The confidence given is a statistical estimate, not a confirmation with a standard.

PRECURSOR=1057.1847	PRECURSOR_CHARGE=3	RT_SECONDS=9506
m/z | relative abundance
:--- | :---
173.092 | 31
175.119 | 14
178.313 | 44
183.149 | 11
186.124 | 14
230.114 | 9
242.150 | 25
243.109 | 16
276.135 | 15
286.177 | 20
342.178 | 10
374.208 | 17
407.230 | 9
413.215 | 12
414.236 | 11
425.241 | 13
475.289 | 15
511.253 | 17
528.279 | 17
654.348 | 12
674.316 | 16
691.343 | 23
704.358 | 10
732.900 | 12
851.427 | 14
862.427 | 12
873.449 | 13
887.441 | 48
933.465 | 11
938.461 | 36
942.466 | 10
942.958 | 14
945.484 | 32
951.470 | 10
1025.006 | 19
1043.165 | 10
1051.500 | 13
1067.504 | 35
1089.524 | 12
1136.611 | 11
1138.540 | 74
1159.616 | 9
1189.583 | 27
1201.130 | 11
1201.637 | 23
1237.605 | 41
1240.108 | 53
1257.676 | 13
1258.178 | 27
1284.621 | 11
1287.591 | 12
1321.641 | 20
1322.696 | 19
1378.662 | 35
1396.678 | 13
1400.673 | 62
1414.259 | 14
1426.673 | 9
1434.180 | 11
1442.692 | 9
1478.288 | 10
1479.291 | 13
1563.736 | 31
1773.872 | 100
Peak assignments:
475.29,y4+
704.36,y6+ +ND
851.43,y7+ +F
938.46,y8+ +S
1067.50,y9+ +E
1138.54,y10+ +A
1237.61,y11+ +V
1400.67,y12+ +Y
1563.74,y13+ +Y
1773.87,y15+ +PL
887.44,y15++
951.47,y16++ +Q
1025.01,y17++ +F
1089.52,y18++ +E
1189.58,y20++ +VT
1240.11,y21++ +T
1321.64,y22++ +Y
1378.66,y23++ +N
1442.69,y24++ +Q
173.09,b2+ +TA
286.18,b3+ +I
414.24,b4+ +Q
528.28,b5+ +N
691.34,b6+ +Y
1396.68,b12+
942.47,y16-H2O++
942.96,y16-NH3++
1434.18,y24-NH3++
511.25,b5-NH3+
674.32,b6-NH3+
873.45,b8-H2O+
242.15,IQ internal
243.11,QN internal
276.14,FQ internal
374.21,PLY internal
Top hit: TAIQNYTVTEFQPLYYVAESFNDAKEK - confident
PTMs: none
Chemical formula: C145H213N33O47
Mass error: +1.0 ppm
Backbone bonds with an ion: 19 of 26
Protein's organism: Homo sapiens
Observed mass: 3168.532 Da

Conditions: Sample organism: Homo sapiens. The study asks whether a non-polymerizing form of uromodulin that keeps the external hydrophobic patch (THP+EHP) exists in urine and serum. Uromodulin was immunoprecipitated from human urine (after removing polymerizing THP) or from serum and digested with trypsin or chymotrypsin to map its C terminus by LC-MS/MS with different fragmentation modes. The sample: method: Orbitrap Fusion Lumos, trypsin digest, EThcD. Proteins were subjected to digestion with trypsin. Fragmentation type: HCD.